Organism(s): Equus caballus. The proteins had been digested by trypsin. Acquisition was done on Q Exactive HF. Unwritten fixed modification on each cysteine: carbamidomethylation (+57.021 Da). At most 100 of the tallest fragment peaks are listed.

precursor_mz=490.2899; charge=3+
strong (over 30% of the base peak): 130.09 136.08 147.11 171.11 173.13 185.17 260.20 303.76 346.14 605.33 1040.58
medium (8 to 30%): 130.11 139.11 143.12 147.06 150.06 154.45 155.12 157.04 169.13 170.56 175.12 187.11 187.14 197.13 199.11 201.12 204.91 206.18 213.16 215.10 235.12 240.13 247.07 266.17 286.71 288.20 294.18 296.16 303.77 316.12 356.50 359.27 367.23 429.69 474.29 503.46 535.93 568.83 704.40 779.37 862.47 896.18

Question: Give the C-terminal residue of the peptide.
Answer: K, that is, lysine.

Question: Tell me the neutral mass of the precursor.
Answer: Take the m/z, subtract 1.00728, multiply what remains by 3, and you get 1467.848 Da.

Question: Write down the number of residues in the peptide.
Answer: Number of residues: 14.

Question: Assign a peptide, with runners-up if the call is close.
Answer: VLTPPVGTVMDVLK, probability 0.99

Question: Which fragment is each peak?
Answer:
mz,ion
130.09,y1-NH3
147.11,y1
185.17,a2
213.16,b2
260.20,y2
294.18,int PPV
296.16,int TPP
346.14,int VMD
359.27,y3
474.29,y4
605.33,y5
704.40,y6
862.47,y8
1040.58,y10-H2O

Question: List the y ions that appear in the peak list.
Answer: y1, y2, y3, y4, y5, y6 and y8.

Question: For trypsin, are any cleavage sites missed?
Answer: No, none.

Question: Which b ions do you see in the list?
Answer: b2.